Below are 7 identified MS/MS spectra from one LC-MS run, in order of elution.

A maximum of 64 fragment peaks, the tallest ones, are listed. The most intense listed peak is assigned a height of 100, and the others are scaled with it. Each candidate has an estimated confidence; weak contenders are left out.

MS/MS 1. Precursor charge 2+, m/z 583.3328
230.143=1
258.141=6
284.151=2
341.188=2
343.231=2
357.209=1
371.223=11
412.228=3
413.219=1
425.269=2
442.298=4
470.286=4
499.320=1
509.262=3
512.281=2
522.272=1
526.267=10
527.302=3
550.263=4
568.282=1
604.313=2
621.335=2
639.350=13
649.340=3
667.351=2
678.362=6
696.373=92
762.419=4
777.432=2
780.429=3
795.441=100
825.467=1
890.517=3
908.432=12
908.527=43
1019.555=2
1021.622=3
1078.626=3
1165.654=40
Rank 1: SGIIVGLNAGHK (confidence 99%)
Annotation:
230.143=1 (n/a)
258.141=6 (b3)
284.151=2 (n/a)
341.188=2 (y3)
343.231=2 (a4)
357.209=1 (n/a)
371.223=11 (b4)
412.228=3 (y4)
413.219=1 (n/a)
425.269=2 (n/a)
442.298=4 (a5)
470.286=4 (b5)
499.320=1 (n/a)
509.262=3 (n/a)
512.281=2 (n/a)
522.272=1 (n/a)
526.267=10 (y5)
527.302=3 (n/a)
550.263=4 (n/a)
568.282=1 (n/a)
604.313=2 (n/a)
621.335=2 (n/a)
639.350=13 (y6)
649.340=3 (n/a)
667.351=2 (n/a)
678.362=6 (n/a)
696.373=92 (y7)
762.419=4 (n/a)
777.432=2 (n/a)
780.429=3 (n/a)
795.441=100 (y8)
825.467=1 (b9)
890.517=3 (n/a)
908.432=12 (n/a)
908.527=43 (y9)
1019.555=2 (b11)
1021.622=3 (y10)
1078.626=3 (y11)
1165.654=40 (precursor)

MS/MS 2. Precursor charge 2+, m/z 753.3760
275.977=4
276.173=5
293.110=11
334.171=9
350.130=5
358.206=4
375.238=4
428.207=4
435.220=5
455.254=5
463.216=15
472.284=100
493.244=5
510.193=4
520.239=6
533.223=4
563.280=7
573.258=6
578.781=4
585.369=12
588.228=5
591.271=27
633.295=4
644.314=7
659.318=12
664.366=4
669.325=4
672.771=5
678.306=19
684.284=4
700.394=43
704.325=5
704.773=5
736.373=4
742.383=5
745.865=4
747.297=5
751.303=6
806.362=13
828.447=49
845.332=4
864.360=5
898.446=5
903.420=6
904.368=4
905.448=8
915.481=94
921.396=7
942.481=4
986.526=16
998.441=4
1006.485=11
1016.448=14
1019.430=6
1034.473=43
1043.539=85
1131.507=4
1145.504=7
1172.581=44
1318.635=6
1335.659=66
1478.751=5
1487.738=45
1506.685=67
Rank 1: GLYEGASQDIPVTR (confidence 99%)
Annotation:
275.977=4 (n/a)
276.173=5 (n/a)
293.110=11 (internal-YE)
334.171=9 (b3)
350.130=5 (internal-YEG)
358.206=4 (y3-17)
375.238=4 (y3)
428.207=4 (n/a)
435.220=5 (a4)
455.254=5 (y4-17)
463.216=15 (b4)
472.284=100 (y4)
493.244=5 (n/a)
510.193=4 (n/a)
520.239=6 (b5)
533.223=4 (n/a)
563.280=7 (a6)
573.258=6 (b6-18)
578.781=4 (n/a)
585.369=12 (y5)
588.228=5 (n/a)
591.271=27 (b6)
633.295=4 (n/a)
644.314=7 (n/a)
659.318=12 (y12-18(2+))
664.366=4 (n/a)
669.325=4 (n/a)
672.771=5 (n/a)
678.306=19 (b7)
684.284=4 (n/a)
700.394=43 (y6)
704.325=5 (n/a)
704.773=5 (n/a)
736.373=4 (n/a)
742.383=5 (n/a)
745.865=4 (n/a)
747.297=5 (n/a)
751.303=6 (n/a)
806.362=13 (b8)
828.447=49 (y7)
845.332=4 (n/a)
864.360=5 (n/a)
898.446=5 (y8-17)
903.420=6 (n/a)
904.368=4 (b9-17)
905.448=8 (n/a)
915.481=94 (y8)
921.396=7 (b9)
942.481=4 (n/a)
986.526=16 (y9)
998.441=4 (n/a)
1006.485=11 (n/a)
1016.448=14 (b10-18)
1019.430=6 (n/a)
1034.473=43 (b10)
1043.539=85 (y10)
1131.507=4 (b11)
1145.504=7 (n/a)
1172.581=44 (y11)
1318.635=6 (y12-17)
1335.659=66 (y12)
1478.751=5 (n/a)
1487.738=45 (n/a)
1506.685=67 (n/a)

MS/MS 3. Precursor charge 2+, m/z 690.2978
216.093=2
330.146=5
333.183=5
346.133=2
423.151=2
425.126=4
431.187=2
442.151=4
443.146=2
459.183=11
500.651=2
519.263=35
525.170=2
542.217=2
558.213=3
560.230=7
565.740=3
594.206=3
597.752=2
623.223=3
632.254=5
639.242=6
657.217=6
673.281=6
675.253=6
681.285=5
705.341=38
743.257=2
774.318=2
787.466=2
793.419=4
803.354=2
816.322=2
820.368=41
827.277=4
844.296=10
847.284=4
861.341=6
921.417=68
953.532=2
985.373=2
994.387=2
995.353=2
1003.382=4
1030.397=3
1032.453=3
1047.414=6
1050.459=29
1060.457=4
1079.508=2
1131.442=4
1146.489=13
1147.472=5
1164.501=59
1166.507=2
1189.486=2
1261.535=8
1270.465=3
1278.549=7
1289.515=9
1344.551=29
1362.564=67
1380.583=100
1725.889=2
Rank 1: TNNETDWWTGR (confidence 99%)
Annotation:
216.093=2 (n/a)
330.146=5 (b3)
333.183=5 (y3)
346.133=2 (n/a)
423.151=2 (n/a)
425.126=4 (n/a)
431.187=2 (a4)
442.151=4 (b4-17)
443.146=2 (n/a)
459.183=11 (b4)
500.651=2 (n/a)
519.263=35 (y4)
525.170=2 (n/a)
542.217=2 (b5-18)
558.213=3 (n/a)
560.230=7 (b5)
565.740=3 (n/a)
594.206=3 (n/a)
597.752=2 (n/a)
623.223=3 (n/a)
632.254=5 (n/a)
639.242=6 (n/a)
657.217=6 (n/a)
673.281=6 (n/a)
675.253=6 (b6)
681.285=5 (precursor-18(2+))
705.341=38 (y5)
743.257=2 (n/a)
774.318=2 (n/a)
787.466=2 (n/a)
793.419=4 (n/a)
803.354=2 (y6-17)
816.322=2 (n/a)
820.368=41 (y6)
827.277=4 (n/a)
844.296=10 (b7-17)
847.284=4 (n/a)
861.341=6 (b7)
921.417=68 (y7)
953.532=2 (n/a)
985.373=2 (n/a)
994.387=2 (n/a)
995.353=2 (n/a)
1003.382=4 (n/a)
1030.397=3 (b8-17)
1032.453=3 (y8-18)
1047.414=6 (b8)
1050.459=29 (y8)
1060.457=4 (n/a)
1079.508=2 (n/a)
1131.442=4 (b9-17)
1146.489=13 (y9-18)
1147.472=5 (y9-17)
1164.501=59 (y9)
1166.507=2 (n/a)
1189.486=2 (n/a)
1261.535=8 (y10-17)
1270.465=3 (n/a)
1278.549=7 (y10)
1289.515=9 (n/a)
1344.551=29 (n/a)
1362.564=67 (n/a)
1380.583=100 (n/a)
1725.889=2 (n/a)

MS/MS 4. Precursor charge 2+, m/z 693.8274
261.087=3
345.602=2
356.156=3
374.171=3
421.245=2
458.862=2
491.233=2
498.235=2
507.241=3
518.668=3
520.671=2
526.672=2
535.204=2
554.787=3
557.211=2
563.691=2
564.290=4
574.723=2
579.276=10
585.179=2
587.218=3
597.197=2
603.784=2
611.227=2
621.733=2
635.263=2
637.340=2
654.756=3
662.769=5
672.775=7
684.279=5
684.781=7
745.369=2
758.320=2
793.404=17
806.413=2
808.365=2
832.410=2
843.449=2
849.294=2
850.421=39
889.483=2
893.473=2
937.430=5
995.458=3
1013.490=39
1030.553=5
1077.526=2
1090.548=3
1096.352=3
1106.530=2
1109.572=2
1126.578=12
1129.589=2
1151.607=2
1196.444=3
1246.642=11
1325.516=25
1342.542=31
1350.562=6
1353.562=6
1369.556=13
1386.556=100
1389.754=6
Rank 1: EMLYGTLDSTTR (confidence 90%)
Annotation:
261.087=3 (b2)
345.602=2 (n/a)
356.156=3 (n/a)
374.171=3 (b3)
421.245=2 (n/a)
458.862=2 (n/a)
491.233=2 (n/a)
498.235=2 (y9-18(2+))
507.241=3 (y9(2+))
518.668=3 (n/a)
520.671=2 (n/a)
526.672=2 (n/a)
535.204=2 (n/a)
554.787=3 (y10-18(2+))
557.211=2 (n/a)
563.691=2 (n/a)
564.290=4 (n/a)
574.723=2 (n/a)
579.276=10 (y5)
585.179=2 (n/a)
587.218=3 (n/a)
597.197=2 (n/a)
603.784=2 (n/a)
611.227=2 (n/a)
621.733=2 (n/a)
635.263=2 (n/a)
637.340=2 (n/a)
654.756=3 (n/a)
662.769=5 (n/a)
672.775=7 (n/a)
684.279=5 (n/a)
684.781=7 (n/a)
745.369=2 (n/a)
758.320=2 (n/a)
793.404=17 (y7)
806.413=2 (n/a)
808.365=2 (n/a)
832.410=2 (y8-18)
843.449=2 (n/a)
849.294=2 (n/a)
850.421=39 (y8)
889.483=2 (n/a)
893.473=2 (n/a)
937.430=5 (n/a)
995.458=3 (n/a)
1013.490=39 (y9)
1030.553=5 (n/a)
1077.526=2 (n/a)
1090.548=3 (n/a)
1096.352=3 (n/a)
1106.530=2 (n/a)
1109.572=2 (n/a)
1126.578=12 (y10)
1129.589=2 (n/a)
1151.607=2 (n/a)
1196.444=3 (n/a)
1246.642=11 (n/a)
1325.516=25 (n/a)
1342.542=31 (n/a)
1350.562=6 (n/a)
1353.562=6 (n/a)
1369.556=13 (n/a)
1386.556=100 (n/a)
1389.754=6 (n/a)

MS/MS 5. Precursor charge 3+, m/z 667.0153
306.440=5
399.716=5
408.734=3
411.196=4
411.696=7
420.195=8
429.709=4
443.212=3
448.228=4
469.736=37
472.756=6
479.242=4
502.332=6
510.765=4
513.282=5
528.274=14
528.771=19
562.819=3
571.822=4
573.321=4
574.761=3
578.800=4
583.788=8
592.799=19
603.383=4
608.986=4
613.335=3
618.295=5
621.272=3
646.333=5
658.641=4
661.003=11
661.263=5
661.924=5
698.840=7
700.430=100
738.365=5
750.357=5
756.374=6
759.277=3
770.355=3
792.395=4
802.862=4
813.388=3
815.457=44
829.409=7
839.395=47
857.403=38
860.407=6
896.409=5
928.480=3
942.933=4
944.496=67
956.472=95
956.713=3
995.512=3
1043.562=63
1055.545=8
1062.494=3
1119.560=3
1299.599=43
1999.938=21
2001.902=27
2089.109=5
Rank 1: RPQGSETTVVEDPTTLLR (confidence 90%)
Annotation:
306.440=5 (n/a)
399.716=5 (y7-17(2+))
408.734=3 (n/a)
411.196=4 (n/a)
411.696=7 (n/a)
420.195=8 (b8-18(2+))
429.709=4 (n/a)
443.212=3 (internal-VVED)
448.228=4 (n/a)
469.736=37 (b9-18(2+))
472.756=6 (y8(2+))
479.242=4 (n/a)
502.332=6 (y4)
510.765=4 (n/a)
513.282=5 (y9-18(2+))
528.274=14 (b10(2+))
528.771=19 (n/a)
562.819=3 (y10-18(2+))
571.822=4 (y10(2+))
573.321=4 (n/a)
574.761=3 (n/a)
578.800=4 (n/a)
583.788=8 (b11-18(2+))
592.799=19 (b11(2+))
603.383=4 (y5)
608.986=4 (n/a)
613.335=3 (y11-18(2+))
618.295=5 (n/a)
621.272=3 (n/a)
646.333=5 (n/a)
658.641=4 (n/a)
661.003=11 (precursor-18(3+))
661.263=5 (n/a)
661.924=5 (n/a)
698.840=7 (b13(2+))
700.430=100 (y6)
738.365=5 (b7-18)
750.357=5 (n/a)
756.374=6 (b7)
759.277=3 (n/a)
770.355=3 (n/a)
792.395=4 (n/a)
802.862=4 (n/a)
813.388=3 (n/a)
815.457=44 (y7)
829.409=7 (a8)
839.395=47 (b8-18)
857.403=38 (b8)
860.407=6 (n/a)
896.409=5 (n/a)
928.480=3 (a9)
942.933=4 (n/a)
944.496=67 (y8)
956.472=95 (b9)
956.713=3 (n/a)
995.512=3 (n/a)
1043.562=63 (y9)
1055.545=8 (b10)
1062.494=3 (n/a)
1119.560=3 (n/a)
1299.599=43 (b12)
1999.938=21 (n/a)
2001.902=27 (n/a)
2089.109=5 (n/a)

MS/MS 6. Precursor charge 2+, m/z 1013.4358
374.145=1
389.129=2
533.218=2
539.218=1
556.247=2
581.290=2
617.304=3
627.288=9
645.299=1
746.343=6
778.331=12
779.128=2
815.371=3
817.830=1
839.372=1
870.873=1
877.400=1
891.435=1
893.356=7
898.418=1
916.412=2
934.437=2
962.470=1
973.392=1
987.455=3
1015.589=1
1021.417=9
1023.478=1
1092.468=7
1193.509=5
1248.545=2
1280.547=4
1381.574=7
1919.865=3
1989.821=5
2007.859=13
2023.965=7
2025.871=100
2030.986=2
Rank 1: NMQASLTSTAQDPFDDER (confidence 90%)
Annotation:
374.145=1 (b3)
389.129=2 (n/a)
533.218=2 (n/a)
539.218=1 (n/a)
556.247=2 (n/a)
581.290=2 (n/a)
617.304=3 (a6)
627.288=9 (b6-18)
645.299=1 (b6)
746.343=6 (b7)
778.331=12 (y6)
779.128=2 (n/a)
815.371=3 (b8-18)
817.830=1 (n/a)
839.372=1 (n/a)
870.873=1 (n/a)
877.400=1 (n/a)
891.435=1 (n/a)
893.356=7 (y7)
898.418=1 (n/a)
916.412=2 (b9-18)
934.437=2 (b9)
962.470=1 (n/a)
973.392=1 (n/a)
987.455=3 (b10-18)
1015.589=1 (n/a)
1021.417=9 (y8)
1023.478=1 (n/a)
1092.468=7 (y9)
1193.509=5 (y10)
1248.545=2 (b12)
1280.547=4 (y11)
1381.574=7 (y12)
1919.865=3 (n/a)
1989.821=5 (n/a)
2007.859=13 (n/a)
2023.965=7 (n/a)
2025.871=100 (precursor)
2030.986=2 (n/a)

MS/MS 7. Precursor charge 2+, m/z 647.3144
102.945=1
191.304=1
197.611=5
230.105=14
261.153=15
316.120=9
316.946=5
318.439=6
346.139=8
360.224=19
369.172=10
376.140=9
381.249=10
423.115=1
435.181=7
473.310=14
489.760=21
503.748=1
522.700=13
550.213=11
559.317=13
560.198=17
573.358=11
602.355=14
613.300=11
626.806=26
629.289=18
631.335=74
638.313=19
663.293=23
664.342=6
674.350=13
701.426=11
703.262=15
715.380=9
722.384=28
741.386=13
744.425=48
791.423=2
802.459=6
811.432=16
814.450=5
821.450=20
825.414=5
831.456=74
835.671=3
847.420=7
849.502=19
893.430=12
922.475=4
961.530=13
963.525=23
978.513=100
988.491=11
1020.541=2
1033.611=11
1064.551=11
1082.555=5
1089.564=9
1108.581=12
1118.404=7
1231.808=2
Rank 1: DAEFSIEDIVR (confidence 90%)
Annotation:
102.945=1 (n/a)
191.304=1 (n/a)
197.611=5 (n/a)
230.105=14 (n/a)
261.153=15 (n/a)
316.120=9 (b3)
316.946=5 (n/a)
318.439=6 (n/a)
346.139=8 (n/a)
360.224=19 (n/a)
369.172=10 (n/a)
376.140=9 (n/a)
381.249=10 (n/a)
423.115=1 (n/a)
435.181=7 (n/a)
473.310=14 (n/a)
489.760=21 (y8(2+))
503.748=1 (n/a)
522.700=13 (n/a)
550.213=11 (b5)
559.317=13 (n/a)
560.198=17 (n/a)
573.358=11 (n/a)
602.355=14 (n/a)
613.300=11 (n/a)
626.806=26 (n/a)
629.289=18 (n/a)
631.335=74 (y5)
638.313=19 (precursor-18(2+))
663.293=23 (b6)
664.342=6 (n/a)
674.350=13 (n/a)
701.426=11 (n/a)
703.262=15 (n/a)
715.380=9 (n/a)
722.384=28 (n/a)
741.386=13 (n/a)
744.425=48 (y6)
791.423=2 (n/a)
802.459=6 (n/a)
811.432=16 (n/a)
814.450=5 (n/a)
821.450=20 (n/a)
825.414=5 (n/a)
831.456=74 (y7)
835.671=3 (n/a)
847.420=7 (n/a)
849.502=19 (n/a)
893.430=12 (n/a)
922.475=4 (n/a)
961.530=13 (n/a)
963.525=23 (n/a)
978.513=100 (y8)
988.491=11 (n/a)
1020.541=2 (n/a)
1033.611=11 (n/a)
1064.551=11 (n/a)
1082.555=5 (n/a)
1089.564=9 (y9-18)
1108.581=12 (n/a)
1118.404=7 (n/a)
1231.808=2 (n/a)

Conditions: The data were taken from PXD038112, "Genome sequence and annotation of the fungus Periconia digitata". The sample under study is from Periconia digitata. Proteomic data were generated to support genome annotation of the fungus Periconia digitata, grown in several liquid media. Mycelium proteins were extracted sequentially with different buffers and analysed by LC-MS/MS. Mycelium ground in liquid nitrogen, sequential Tris/NaCl/urea/guanidine extraction, reduction, alkylation, trypsin digestion, C18 cleanup; nanoUHPLC timsTOF Pro PASEF DDA, Aurora C18 column, 57 min gradient. Recorded for this sample: strain: Y3 (CNCM I-4278); material: mycelium. Proteins were digested with trypsin. Instrument = timsTOF Pro.